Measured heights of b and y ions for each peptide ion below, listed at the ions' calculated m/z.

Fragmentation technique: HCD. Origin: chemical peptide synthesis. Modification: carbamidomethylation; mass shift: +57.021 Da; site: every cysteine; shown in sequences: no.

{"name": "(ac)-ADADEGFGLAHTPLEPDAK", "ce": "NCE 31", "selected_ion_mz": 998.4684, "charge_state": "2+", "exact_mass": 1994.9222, "peaks": [[147.113,14,"y1"],[218.150,50,"y2"],[229.082,12,"b2"],[300.119,25,"b3"],[333.177,9,"y3"],[415.146,25,"b4"],[430.230,100,"y4"],[544.189,17,"b5"],[559.272,11,"y5"],[601.210,33,"b6"],[624.833,5,"y12++"],[698.367,4,"y13++"],[726.878,7,"y14++"],[748.278,10,"b7"],[769.409,59,"y7"],[791.399,13,"y15++"],[805.300,19,"b8"],[848.912,3,"y16++"],[870.457,22,"y8"],[884.431,5,"y17++"],[918.384,4,"b9"],[1007.516,18,"y9"],[1078.553,15,"y10"],[1126.480,20,"b11"],[1191.637,4,"y11"],[1227.528,17,"b12"],[1248.658,17,"y12"],[1437.664,5,"b14"],[1452.748,6,"y14"],[1566.707,18,"b15"],[1778.787,4,"b17"]]}

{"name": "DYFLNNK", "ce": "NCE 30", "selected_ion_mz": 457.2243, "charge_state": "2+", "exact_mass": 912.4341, "peaks": [[147.113,29,"y1"],[261.156,37,"y2"],[279.098,31,"b2"],[318.179,6,"y5++"],[375.199,42,"y3"],[426.166,6,"b3"],[488.283,57,"y4"],[635.351,100,"y5"]]}

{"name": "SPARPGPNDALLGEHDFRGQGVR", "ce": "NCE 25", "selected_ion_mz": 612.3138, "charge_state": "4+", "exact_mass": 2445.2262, "peaks": [[410.233,45,"y7++"],[412.230,10,"b4"],[446.717,20,"b9++"],[457.569,15,"y12+++"],[482.236,45,"b10++"],[495.264,15,"y13+++"],[536.276,5,"y9++"],[538.778,40,"b11++"],[595.320,20,"b12++"],[600.797,5,"y10++"],[629.308,100,"y11++"],[679.008,10,"y19+++"],[685.850,80,"y12++"],[742.392,40,"y13++"],[754.721,15,"y21+++"],[777.910,5,"y14++"],[814.395,25,"b16++"],[835.424,5,"y15++"],[963.464,15,"b10"],[1076.548,10,"b11"]]}

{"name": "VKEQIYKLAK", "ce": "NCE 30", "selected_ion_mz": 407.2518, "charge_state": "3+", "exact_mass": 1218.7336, "peaks": [[147.113,37,"y1"],[218.150,41,"y2"],[228.171,10,"b2"],[311.700,10,"y5++"],[331.234,39,"y3"],[357.213,7,"b3"],[432.271,4,"y7++"],[459.329,34,"y4"],[485.272,12,"b4"],[496.792,20,"y8++"],[501.803,5,"b8++"],[560.840,100,"y9++"],[598.356,9,"b5"],[622.392,51,"y5"],[735.476,26,"y6"],[761.419,4,"b6"],[863.535,12,"y7"],[992.578,16,"y8"]]}

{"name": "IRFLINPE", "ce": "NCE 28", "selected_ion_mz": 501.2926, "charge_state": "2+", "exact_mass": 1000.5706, "peaks": [[245.113,100,"y2"],[270.192,2,"b2"],[359.156,6,"y3"],[379.240,2,"b6++"],[530.345,11,"b4"],[643.429,25,"b5"],[757.472,100,"b6"]]}

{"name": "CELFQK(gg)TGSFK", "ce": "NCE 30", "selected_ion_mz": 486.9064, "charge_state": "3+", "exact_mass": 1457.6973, "peaks": [[147.113,31,"y1"],[270.145,3,"y5++"],[290.081,62,"b2"],[294.181,16,"y2"],[381.213,13,"y3"],[391.214,11,"y6++"],[403.165,61,"b3"],[438.235,61,"y4"],[455.243,7,"y7++"],[460.718,3,"b6++"],[528.777,17,"y8++"],[539.282,100,"y5"],[550.233,21,"b4"],[585.319,9,"y9++"],[678.292,10,"b5"],[781.420,24,"y6"],[909.479,5,"y7"],[1056.547,4,"y8"]]}

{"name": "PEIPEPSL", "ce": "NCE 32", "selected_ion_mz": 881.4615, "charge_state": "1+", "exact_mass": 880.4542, "peaks": [[219.134,6,"y2"],[227.103,47,"b2"],[316.187,100,"y3"],[340.187,25,"b3"],[437.239,3,"b4"],[445.229,3,"y4"],[542.282,31,"y5"],[566.282,10,"b5"],[655.366,5,"y6"]]}

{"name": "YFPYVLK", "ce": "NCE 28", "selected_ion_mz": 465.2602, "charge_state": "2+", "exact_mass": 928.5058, "peaks": [[147.113,15,"y1"],[260.197,10,"y2"],[310.194,16,"y5++"],[311.139,7,"b2"],[359.265,9,"y3"],[522.329,5,"y4"],[619.381,100,"y5"],[766.450,11,"y6"]]}

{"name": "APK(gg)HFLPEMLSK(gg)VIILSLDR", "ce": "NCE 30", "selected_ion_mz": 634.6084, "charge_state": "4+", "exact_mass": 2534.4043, "peaks": [[169.097,2,"b2"],[175.119,10,"y1"],[290.146,4,"y2"],[302.177,2,"y5++"],[348.185,8,"b5++"],[358.719,2,"y6++"],[403.230,10,"y3"],[404.727,39,"b6++"],[411.235,6,"b3"],[453.253,7,"b7++"],[490.262,74,"y4"],[517.775,12,"b8++"],[548.294,9,"b4"],[569.640,5,"b13+++"],[583.295,18,"b9++"],[585.864,2,"y9++"],[603.346,100,"y5"],[607.334,5,"b14+++"],[629.380,5,"y10++"],[639.837,26,"b10++"],[683.353,11,"b11++"],[685.922,3,"y11++"],[695.362,10,"b5"],[716.430,95,"y6"],[751.442,5,"y12++"],[804.422,12,"b12++"],[808.446,62,"b6"],[815.963,4,"y13++"],[829.514,54,"y7"],[853.956,23,"b13++"],[864.490,39,"y14++"],[910.498,18,"b14++"],[928.583,21,"y8"],[967.040,8,"b15++"],[1034.542,5,"b8"],[1165.582,5,"b9"],[1170.720,3,"y9"],[1257.753,3,"y10"],[1278.666,4,"b10"],[1370.837,2,"y11"]]}

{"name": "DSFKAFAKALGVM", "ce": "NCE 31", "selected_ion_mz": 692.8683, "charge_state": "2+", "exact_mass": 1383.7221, "peaks": [[150.058,86,"y1"],[203.066,33,"b2"],[249.127,45,"y2"],[306.148,17,"y3"],[350.135,18,"b3"],[419.232,20,"y4"],[448.237,6,"b8++"],[478.230,29,"b4"],[483.756,30,"b9++"],[490.269,20,"y5"],[518.305,66,"y10++"],[540.298,14,"b10++"],[549.267,100,"b5"],[568.809,23,"b11++"],[591.839,20,"y11++"],[618.343,95,"b12++"],[635.355,37,"y12++"],[689.401,48,"y7"],[696.335,55,"b6"],[767.372,56,"b7"],[836.470,66,"y8"],[895.467,26,"b8"],[907.507,100,"y9"],[966.504,31,"b9"],[1035.602,26,"y10"],[1079.588,21,"b10"],[1136.610,20,"b11"],[1182.670,3,"y11"],[1235.678,13,"b12"]]}

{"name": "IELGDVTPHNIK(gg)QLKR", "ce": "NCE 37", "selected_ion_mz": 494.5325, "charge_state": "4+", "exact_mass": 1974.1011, "peaks": [[175.119,28,"y1"],[243.134,37,"b2"],[303.214,7,"y2"],[384.232,4,"y8+++"],[393.751,2,"y5++"],[416.298,7,"y3"],[416.583,6,"y9+++"],[450.293,2,"y6++"],[507.314,9,"y7++"],[544.357,13,"y4"],[575.844,62,"y8++"],[624.370,100,"y9++"],[674.894,18,"y10++"],[724.428,8,"y11++"],[781.942,5,"y12++"],[786.494,23,"y5"],[810.452,26,"y13++"],[899.578,18,"y6"],[1013.621,44,"y7"],[1150.680,12,"y8"],[1247.733,28,"y9"],[1348.781,1,"y10"]]}

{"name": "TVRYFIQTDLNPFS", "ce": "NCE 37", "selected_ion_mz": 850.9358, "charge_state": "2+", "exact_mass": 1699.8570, "peaks": [[201.123,10,"b2"],[253.118,27,"y2"],[350.171,63,"y3"],[357.224,14,"b3"],[454.753,5,"b7++"],[464.214,4,"y4"],[505.277,2,"b8++"],[520.288,5,"b4"],[562.790,2,"b9++"],[667.356,22,"b5"],[724.880,3,"b12++"],[780.440,30,"b6"],[908.499,21,"b7"],[1009.547,6,"b8"],[1124.573,100,"b9"],[1237.658,13,"b10"],[1351.700,67,"b11"]]}

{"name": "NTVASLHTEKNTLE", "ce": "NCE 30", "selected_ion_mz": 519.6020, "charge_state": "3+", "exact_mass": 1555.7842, "peaks": [[148.060,20,"y1"],[216.098,16,"b2"],[261.145,6,"y2"],[315.166,3,"b3"],[362.192,1,"y3"],[477.238,4,"b9++"],[486.243,9,"y8++"],[541.285,4,"b10++"],[542.785,3,"y9++"],[586.301,14,"y10++"],[604.330,4,"y5"],[621.820,100,"y11++"],[671.354,55,"y12++"],[721.878,4,"y13++"],[733.373,3,"y6"],[834.420,8,"y7"],[971.479,4,"y8"]]}